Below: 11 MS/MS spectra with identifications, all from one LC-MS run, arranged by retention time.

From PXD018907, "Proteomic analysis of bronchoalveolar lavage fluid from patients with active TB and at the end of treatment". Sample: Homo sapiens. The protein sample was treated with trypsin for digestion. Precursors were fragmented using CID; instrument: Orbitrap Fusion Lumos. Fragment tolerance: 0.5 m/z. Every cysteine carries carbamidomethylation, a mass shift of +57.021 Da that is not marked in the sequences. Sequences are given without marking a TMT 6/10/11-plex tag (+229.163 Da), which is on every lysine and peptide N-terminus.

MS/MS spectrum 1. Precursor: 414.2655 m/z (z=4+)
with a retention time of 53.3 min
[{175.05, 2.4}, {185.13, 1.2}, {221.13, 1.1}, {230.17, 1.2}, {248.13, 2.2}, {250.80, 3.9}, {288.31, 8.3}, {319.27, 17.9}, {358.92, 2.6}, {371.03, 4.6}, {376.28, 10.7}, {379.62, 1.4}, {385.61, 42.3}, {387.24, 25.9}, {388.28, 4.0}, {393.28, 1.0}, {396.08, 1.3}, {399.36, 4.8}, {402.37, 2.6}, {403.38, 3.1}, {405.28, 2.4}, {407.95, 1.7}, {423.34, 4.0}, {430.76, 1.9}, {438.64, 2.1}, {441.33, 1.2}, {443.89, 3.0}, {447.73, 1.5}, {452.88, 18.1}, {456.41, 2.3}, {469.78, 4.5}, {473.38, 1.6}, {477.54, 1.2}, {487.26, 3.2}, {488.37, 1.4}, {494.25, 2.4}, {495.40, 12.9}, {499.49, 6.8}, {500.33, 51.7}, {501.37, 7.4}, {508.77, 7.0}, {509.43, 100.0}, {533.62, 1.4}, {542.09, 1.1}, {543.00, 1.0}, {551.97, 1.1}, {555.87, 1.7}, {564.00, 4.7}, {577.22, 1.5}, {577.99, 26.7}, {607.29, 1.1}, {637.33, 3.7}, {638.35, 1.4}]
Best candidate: KESTLHLVLR
Probability correct: 99%
Other candidates: nothing close
Mods: only the fixed ones
Backbone bonds with an ion: 7 of 9
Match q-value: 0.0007
Specificity: one end was not made by the enzyme
Marked peaks:
175.05 → y1
288.31 → y2
387.24 → y3
500.33 → y4
637.33 → y5
319.27 → y5++
469.78 → y8++
452.88 → b4++
509.43 → b5++
577.99 → b6++
385.61 → b6+++
388.28 → y3 isotope
501.37 → y4 isotope
638.35 → y5 isotope

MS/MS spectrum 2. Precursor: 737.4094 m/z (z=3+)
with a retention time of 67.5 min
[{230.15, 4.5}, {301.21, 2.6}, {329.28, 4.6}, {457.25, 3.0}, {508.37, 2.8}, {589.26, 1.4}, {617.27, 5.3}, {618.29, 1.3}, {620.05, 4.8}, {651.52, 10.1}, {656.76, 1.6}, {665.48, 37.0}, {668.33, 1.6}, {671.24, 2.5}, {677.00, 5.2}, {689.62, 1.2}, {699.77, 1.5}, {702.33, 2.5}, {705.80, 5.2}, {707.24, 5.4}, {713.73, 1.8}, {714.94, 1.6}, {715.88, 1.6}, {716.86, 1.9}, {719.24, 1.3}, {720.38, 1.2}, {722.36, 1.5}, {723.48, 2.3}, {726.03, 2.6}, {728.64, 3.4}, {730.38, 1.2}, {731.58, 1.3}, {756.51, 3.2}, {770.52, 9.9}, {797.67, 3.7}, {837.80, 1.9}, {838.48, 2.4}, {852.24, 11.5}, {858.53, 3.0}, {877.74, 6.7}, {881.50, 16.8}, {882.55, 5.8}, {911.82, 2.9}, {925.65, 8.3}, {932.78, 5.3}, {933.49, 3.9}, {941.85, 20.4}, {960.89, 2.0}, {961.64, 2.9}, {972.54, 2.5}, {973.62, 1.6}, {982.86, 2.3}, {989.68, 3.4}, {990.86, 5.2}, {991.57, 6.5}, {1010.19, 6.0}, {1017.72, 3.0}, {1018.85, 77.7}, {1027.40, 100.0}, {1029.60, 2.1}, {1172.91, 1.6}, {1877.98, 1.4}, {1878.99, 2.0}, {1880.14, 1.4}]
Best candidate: VQCIQNKPLYFADR
Probability correct: 99%
Other candidates: nothing close
Mods: only the fixed ones
Backbone bonds with an ion: 10 of 13
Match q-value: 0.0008
Taxon: Homo sapiens
Specificity: one end was not made by the enzyme
Marked peaks:
508.37 → y4
671.24 → y5
881.50 → y7
620.05 → y8++
677.00 → y9++
797.67 → y11++
877.74 → y12++
941.85 → y13++
329.28 → b1
457.25 → b2
617.27 → b3
858.53 → b5
972.54 → b6
665.48 → b7++
770.52 → b9++
852.24 → b10++
925.65 → b11++
1018.85 → b13++
301.21 → a1
618.29 → b3 isotope
882.55 → y7 isotope
973.62 → b6 isotope

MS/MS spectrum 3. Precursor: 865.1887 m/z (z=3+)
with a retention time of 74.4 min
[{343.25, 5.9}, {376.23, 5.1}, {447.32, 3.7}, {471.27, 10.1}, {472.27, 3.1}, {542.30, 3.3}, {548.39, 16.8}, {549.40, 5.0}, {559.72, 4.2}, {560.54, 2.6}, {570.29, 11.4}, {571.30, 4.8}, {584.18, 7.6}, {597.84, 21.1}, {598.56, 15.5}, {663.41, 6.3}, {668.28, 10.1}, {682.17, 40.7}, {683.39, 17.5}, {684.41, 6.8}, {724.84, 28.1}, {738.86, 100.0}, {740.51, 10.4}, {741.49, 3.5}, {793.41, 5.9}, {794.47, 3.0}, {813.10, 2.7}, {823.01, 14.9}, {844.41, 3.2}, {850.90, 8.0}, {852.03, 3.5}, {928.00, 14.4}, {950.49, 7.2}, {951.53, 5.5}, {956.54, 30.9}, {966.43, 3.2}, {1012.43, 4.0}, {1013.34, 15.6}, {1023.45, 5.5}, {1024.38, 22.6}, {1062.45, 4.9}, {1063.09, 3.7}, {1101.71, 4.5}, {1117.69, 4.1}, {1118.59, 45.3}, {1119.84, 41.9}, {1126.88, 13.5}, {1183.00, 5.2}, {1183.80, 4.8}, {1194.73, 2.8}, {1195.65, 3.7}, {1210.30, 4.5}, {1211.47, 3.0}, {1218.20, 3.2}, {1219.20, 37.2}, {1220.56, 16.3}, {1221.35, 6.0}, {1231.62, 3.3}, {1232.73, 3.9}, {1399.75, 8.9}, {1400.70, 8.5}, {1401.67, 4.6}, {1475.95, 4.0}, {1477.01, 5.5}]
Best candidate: LQVLGPKPALPAGTEDTAK
Probability correct: 99%
Other candidates: nothing close
Mods: only the fixed ones
Backbone bonds with an ion: 14 of 18
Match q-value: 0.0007
Taxon: Homo sapiens
Specificity: one end was not made by the enzyme
Marked peaks:
376.23 → y1
447.32 → y2
548.39 → y3
663.41 → y4
950.49 → y7
1118.59 → y9
559.72 → y9++
1231.62 → y10
1399.75 → y12
928.00 → y14++
956.54 → y15++
343.25 → b1
471.27 → b2
570.29 → b3
740.51 → b5
1194.73 → b7
597.84 → b7++
682.17 → b9++
1475.95 → b10
738.86 → b10++
823.01 → b12++
850.90 → b13++
542.30 → a3
472.27 → b2 isotope
549.40 → y3 isotope
571.30 → b3 isotope
741.49 → b5 isotope
951.53 → y7 isotope
1400.70 → y12 isotope

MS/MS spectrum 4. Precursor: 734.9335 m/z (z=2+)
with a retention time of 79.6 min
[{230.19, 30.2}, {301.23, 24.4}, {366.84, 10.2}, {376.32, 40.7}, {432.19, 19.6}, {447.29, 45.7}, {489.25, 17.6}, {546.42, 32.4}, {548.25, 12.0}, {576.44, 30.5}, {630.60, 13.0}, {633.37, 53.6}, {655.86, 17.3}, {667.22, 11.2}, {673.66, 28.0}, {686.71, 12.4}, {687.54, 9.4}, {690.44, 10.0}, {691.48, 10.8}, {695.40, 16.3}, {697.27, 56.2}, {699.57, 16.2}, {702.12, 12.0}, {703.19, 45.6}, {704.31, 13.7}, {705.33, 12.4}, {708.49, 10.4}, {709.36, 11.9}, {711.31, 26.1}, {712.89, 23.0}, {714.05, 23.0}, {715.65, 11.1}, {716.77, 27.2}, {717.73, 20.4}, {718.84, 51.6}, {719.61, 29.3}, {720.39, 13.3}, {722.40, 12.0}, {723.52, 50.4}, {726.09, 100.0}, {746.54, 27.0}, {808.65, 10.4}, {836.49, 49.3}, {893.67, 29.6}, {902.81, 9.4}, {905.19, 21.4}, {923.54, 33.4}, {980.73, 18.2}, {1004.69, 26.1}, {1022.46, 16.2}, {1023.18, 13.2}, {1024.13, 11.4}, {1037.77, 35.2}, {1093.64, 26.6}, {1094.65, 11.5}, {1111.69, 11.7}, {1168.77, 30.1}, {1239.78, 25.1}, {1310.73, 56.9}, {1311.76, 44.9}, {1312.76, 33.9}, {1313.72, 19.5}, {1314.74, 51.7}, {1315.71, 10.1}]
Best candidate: AMGSFLSVAK
Probability correct: 99%
Other candidates: nothing close
Mods: only the fixed ones
Backbone bonds with an ion: 9 of 9
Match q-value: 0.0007
Taxon: Homo sapiens
Specificity: one end was not made by the enzyme
Marked peaks:
376.32 → y1
447.29 → y2
546.42 → y3
633.37 → y4
746.54 → y5
893.67 → y6
980.73 → y7
1037.77 → y8
1168.77 → y9
301.23 → b1
432.19 → b2
489.25 → b3
576.44 → b4
723.52 → b5
836.49 → b6
923.54 → b7
1022.46 → b8
1093.64 → b9
1004.69 → b8-H2O
548.25 → a4
726.09 → precursor-H2O++
1094.65 → b9 isotope

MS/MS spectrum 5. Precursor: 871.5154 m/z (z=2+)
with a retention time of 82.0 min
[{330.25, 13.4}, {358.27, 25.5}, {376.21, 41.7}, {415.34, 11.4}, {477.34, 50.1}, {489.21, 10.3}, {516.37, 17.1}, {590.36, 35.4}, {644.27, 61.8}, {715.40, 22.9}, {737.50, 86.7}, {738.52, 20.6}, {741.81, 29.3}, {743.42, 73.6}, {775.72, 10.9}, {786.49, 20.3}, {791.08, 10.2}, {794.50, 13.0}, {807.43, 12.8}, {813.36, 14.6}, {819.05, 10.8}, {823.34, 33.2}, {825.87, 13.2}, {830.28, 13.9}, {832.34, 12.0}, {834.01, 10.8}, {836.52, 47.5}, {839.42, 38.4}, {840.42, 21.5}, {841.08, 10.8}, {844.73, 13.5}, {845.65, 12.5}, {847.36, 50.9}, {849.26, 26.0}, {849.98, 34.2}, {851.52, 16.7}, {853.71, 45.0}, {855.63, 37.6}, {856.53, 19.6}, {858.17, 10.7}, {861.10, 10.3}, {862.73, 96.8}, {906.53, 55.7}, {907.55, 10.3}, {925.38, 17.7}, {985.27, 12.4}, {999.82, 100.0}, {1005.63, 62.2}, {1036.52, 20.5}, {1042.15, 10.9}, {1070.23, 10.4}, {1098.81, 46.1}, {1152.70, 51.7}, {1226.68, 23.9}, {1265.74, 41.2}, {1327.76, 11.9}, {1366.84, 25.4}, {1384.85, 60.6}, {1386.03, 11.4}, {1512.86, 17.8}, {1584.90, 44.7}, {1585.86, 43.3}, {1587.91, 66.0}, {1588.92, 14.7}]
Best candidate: QGTQVYVFLTK
Probability correct: 99%
Other candidates: nothing close
Mods: only the fixed ones
Backbone bonds with an ion: 10 of 10
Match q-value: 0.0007
Taxon: Homo sapiens
Specificity: one end was not made by the enzyme
Marked peaks:
376.21 → y1
477.34 → y2
590.36 → y3
737.50 → y4
836.52 → y5
999.82 → y6
1098.81 → y7
1226.68 → y8
1327.76 → y9
1384.85 → y10
358.27 → b1
415.34 → b2
516.37 → b3
644.27 → b4
743.42 → b5
906.53 → b6
1005.63 → b7
1152.70 → b8
1265.74 → b9
330.25 → a1
1366.84 → b10 or y10-H2O
862.73 → precursor-H2O++
738.52 → y4 isotope
907.55 → b6 isotope
1386.03 → y10 isotope

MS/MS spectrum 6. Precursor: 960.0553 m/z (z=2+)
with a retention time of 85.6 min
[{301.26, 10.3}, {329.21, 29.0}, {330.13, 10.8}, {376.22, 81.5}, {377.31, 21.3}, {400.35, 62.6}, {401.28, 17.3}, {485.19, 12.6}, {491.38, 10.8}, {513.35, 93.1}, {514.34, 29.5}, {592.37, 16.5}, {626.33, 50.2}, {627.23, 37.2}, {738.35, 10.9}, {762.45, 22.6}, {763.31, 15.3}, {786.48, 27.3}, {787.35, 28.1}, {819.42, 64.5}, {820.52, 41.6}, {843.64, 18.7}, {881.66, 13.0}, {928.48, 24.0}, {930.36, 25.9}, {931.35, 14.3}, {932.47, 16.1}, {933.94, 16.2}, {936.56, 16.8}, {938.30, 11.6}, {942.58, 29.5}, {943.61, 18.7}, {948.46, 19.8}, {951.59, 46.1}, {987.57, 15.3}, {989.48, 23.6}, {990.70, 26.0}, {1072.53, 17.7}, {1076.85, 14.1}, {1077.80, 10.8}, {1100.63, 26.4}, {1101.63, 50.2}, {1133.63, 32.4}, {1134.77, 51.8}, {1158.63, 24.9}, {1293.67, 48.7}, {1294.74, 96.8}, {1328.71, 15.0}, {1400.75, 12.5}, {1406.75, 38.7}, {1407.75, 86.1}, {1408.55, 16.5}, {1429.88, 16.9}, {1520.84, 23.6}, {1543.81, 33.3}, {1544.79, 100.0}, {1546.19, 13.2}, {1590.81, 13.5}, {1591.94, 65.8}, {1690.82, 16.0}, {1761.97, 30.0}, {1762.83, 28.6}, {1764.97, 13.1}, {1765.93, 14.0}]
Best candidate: VAIICGSGLGGLTDK
Probability correct: 99%
Other candidates: nothing close
Mods: only the fixed ones
Backbone bonds with an ion: 12 of 14
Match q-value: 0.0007
Taxon: Homo sapiens
Specificity: one end was not made by the enzyme
Marked peaks:
376.22 → y1
491.38 → y2
592.37 → y3
762.45 → y5
819.42 → y6
932.47 → y7
989.48 → y8
1133.63 → y10
1293.67 → y11
1406.75 → y12
1590.81 → y14
329.21 → b1
400.35 → b2
513.35 → b3
626.33 → b4
786.48 → b5
987.57 → b8
1100.63 → b9
1543.81 → b14
301.26 → a1
377.31 → y1 isotope
401.28 → b2 isotope
514.34 → b3 isotope
820.52 → y6 isotope

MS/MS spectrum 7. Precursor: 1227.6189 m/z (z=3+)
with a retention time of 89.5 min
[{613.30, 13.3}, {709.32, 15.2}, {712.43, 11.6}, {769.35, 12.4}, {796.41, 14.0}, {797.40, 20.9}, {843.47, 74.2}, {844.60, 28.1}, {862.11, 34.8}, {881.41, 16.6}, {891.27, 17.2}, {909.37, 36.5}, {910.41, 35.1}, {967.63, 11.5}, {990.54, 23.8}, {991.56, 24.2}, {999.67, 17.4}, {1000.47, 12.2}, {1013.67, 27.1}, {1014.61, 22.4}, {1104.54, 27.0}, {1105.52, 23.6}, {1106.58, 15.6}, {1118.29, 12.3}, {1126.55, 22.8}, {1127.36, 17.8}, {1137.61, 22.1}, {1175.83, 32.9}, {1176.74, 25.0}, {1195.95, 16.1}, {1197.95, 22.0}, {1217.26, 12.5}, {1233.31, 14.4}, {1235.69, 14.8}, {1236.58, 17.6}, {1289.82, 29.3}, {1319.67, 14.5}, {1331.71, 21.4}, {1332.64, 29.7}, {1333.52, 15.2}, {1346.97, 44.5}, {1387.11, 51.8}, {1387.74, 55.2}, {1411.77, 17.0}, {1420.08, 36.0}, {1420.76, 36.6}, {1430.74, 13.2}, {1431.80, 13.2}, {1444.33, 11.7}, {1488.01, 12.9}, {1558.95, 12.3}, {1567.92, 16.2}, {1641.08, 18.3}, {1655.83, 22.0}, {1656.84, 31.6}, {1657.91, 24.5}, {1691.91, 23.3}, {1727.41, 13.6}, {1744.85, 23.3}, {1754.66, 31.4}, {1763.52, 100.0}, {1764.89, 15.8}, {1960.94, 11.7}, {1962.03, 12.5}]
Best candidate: ATFCSLPNDKEGSCPQVNINFPQLGLCR
Probability correct: 90%
Other candidates: nothing close
Mods: only the fixed ones
Backbone bonds with an ion: 11 of 27
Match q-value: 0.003
Taxon: Homo sapiens
Specificity: one end was not made by the enzyme
Marked peaks:
843.47 → y7
990.54 → y8
1104.54 → y9
1331.71 → y11
1430.74 → y12
1558.95 → y13
1655.83 → y14
1387.11 → y22++
991.56 → y24+++
709.32 → b4
796.41 → b5
909.37 → b6
1235.69 → b9
1013.67 → b14++
1175.83 → b17++
1420.08 → b21++
1744.85 → b27-H2O++
844.60 → y7 isotope
1105.52 → y9 isotope
1431.80 → y12 isotope

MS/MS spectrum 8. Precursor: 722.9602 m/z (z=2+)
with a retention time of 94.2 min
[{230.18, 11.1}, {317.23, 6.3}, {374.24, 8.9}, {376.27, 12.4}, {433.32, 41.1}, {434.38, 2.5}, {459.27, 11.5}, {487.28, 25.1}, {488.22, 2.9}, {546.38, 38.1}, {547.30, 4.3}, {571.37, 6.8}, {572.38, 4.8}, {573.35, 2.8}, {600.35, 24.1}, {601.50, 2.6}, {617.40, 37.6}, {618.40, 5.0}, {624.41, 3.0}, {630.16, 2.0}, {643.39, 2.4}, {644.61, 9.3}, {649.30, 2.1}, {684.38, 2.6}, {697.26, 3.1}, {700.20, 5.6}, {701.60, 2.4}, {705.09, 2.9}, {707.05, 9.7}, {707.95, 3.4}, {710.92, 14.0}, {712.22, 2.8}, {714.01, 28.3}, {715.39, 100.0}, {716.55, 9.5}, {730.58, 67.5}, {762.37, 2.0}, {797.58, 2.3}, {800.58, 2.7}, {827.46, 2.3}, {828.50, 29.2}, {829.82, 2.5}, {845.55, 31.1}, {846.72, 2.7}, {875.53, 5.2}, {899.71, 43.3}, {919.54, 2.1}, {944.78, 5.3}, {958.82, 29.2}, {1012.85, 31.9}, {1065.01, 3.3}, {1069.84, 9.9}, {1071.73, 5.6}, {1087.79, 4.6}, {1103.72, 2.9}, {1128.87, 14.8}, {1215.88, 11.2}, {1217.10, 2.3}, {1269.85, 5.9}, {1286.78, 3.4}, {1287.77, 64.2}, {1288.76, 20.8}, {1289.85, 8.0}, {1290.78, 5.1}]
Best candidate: SGLLDLALGK
Probability correct: 99%
Other candidates: nothing close
Mods: only the fixed ones
Backbone bonds with an ion: 9 of 9
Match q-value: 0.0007
Taxon: Homo sapiens
Specificity: one end was not made by the enzyme
Marked peaks:
376.27 → y1
433.32 → y2
546.38 → y3
617.40 → y4
730.58 → y5
845.55 → y6
958.82 → y7
1071.73 → y8
1128.87 → y9
317.23 → b1
374.24 → b2
487.28 → b3
600.35 → b4
715.39 → b5
828.50 → b6
899.71 → b7
1069.84 → b9
827.46 → y6-H2O
459.27 → a3
800.58 → a6
714.01 → precursor-H2O++
434.38 → y2 isotope
488.22 → b3 isotope
547.30 → y3 isotope
601.50 → b4 isotope
618.40 → y4 isotope
716.55 → b5 isotope
846.72 → y6 isotope

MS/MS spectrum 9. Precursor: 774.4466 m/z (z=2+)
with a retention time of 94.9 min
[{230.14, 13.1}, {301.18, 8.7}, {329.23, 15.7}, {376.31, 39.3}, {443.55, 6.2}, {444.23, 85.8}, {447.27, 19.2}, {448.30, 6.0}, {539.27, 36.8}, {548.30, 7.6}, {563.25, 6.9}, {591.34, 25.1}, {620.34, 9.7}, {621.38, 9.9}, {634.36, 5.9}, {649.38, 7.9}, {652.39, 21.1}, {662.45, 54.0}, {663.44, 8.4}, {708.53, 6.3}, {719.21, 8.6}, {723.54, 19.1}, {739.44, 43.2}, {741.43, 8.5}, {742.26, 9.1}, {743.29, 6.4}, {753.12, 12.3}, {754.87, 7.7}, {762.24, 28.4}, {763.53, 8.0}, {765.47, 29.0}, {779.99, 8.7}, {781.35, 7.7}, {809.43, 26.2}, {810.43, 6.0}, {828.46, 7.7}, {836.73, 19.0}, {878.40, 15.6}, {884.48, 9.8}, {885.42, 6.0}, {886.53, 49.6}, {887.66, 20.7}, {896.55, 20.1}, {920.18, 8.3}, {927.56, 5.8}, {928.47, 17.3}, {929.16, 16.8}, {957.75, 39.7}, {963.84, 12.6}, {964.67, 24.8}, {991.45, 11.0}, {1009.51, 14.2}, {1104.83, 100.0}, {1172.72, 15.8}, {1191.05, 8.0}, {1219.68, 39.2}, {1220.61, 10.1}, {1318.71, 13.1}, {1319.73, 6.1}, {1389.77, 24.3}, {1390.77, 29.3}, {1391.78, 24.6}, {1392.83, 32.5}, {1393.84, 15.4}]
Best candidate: VDFAFSLYK
Probability correct: 99%
Other candidates: nothing close
Mods: only the fixed ones
Backbone bonds with an ion: 8 of 8
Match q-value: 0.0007
Specificity: one end was not made by the enzyme
Marked peaks:
376.31 → y1
539.27 → y2
652.39 → y3
739.44 → y4
886.53 → y5
957.75 → y6
1104.83 → y7
1219.68 → y8
329.23 → b1
444.23 → b2
591.34 → b3
662.45 → b4
809.43 → b5
896.55 → b6
1009.51 → b7
1172.72 → b8
878.40 → b6-H2O
301.18 → a1
563.25 → a3
765.47 → precursor-H2O++
663.44 → b4 isotope
810.43 → b5 isotope
887.66 → y5 isotope
1220.61 → y8 isotope

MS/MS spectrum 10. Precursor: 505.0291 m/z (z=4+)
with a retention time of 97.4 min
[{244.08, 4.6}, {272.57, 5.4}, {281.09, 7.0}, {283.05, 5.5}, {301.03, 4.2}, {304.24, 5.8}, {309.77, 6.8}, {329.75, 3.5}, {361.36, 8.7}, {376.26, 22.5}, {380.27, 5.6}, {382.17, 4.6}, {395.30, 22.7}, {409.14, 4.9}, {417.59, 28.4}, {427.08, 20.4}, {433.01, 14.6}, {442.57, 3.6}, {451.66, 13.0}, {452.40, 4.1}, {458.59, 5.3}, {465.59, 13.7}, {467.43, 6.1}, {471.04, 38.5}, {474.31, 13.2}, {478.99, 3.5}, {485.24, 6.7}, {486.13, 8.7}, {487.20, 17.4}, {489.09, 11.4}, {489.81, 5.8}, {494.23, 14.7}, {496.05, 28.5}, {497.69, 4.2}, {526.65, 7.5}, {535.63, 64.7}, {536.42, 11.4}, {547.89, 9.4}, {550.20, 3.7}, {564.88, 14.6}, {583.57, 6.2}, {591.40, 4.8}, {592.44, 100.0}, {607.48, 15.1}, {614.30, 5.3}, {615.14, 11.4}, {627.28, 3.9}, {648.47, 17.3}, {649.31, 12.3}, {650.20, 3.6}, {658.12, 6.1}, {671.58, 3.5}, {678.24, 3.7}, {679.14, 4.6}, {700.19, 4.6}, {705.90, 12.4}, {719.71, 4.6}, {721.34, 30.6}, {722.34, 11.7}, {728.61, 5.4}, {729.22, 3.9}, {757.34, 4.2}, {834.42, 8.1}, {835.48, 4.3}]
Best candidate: YTLNILEEIGGGQK plus an aluminium ion in place of three protons (+23.958 Da), site not determined
Probability correct: 90%
Other candidates: nothing close
Taxon: Homo sapiens
Marked peaks:
376.26 → y1
471.04 → y7++
535.63 → y8++
592.44 → y9++
705.90 → y11++
494.23 → b2
607.48 → b3
721.34 → b4
834.42 → b5
615.14 → b8++
487.20 → y2-NH3
722.34 → b4 isotope
835.48 → b5 isotope

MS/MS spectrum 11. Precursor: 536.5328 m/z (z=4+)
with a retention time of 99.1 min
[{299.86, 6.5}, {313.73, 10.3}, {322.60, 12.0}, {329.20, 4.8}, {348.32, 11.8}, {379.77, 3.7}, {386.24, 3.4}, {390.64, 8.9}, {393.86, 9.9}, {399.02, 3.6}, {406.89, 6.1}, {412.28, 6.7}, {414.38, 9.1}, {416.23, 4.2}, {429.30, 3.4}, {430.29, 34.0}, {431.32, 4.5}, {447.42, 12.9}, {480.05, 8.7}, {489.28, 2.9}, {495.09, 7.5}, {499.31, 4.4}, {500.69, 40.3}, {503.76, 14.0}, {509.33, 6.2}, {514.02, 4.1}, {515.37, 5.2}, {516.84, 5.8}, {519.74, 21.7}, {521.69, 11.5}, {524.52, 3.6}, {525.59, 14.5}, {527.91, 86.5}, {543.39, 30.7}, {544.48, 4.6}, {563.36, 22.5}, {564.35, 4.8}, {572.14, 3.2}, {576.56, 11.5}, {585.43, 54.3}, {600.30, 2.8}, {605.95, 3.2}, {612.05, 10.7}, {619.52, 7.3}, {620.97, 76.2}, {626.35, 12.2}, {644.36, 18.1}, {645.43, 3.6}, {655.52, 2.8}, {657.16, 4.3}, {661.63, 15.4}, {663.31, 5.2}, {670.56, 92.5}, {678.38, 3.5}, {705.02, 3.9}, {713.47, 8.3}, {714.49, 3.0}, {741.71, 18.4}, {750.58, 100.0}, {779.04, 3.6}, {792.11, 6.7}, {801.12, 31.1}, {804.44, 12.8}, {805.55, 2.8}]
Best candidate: VTLTCVAPLSGVDFQLR + a calcium ion in place of two protons (+37.947 Da) (site open)
Probability correct: 90%
Other candidates: nothing close
Taxon: Homo sapiens
Marked peaks:
416.23 → y3
563.36 → y4
585.43 → y10++
620.97 → y11++
670.56 → y12++
750.58 → y13++
801.12 → y14++
329.20 → b1
430.29 → b2
543.39 → b3
644.36 → b4
804.44 → b5
412.28 → b2-H2O
626.35 → b4-H2O
515.37 → a3
431.32 → b2 isotope
544.48 → b3 isotope
564.35 → y4 isotope
645.43 → b4 isotope
805.55 → b5 isotope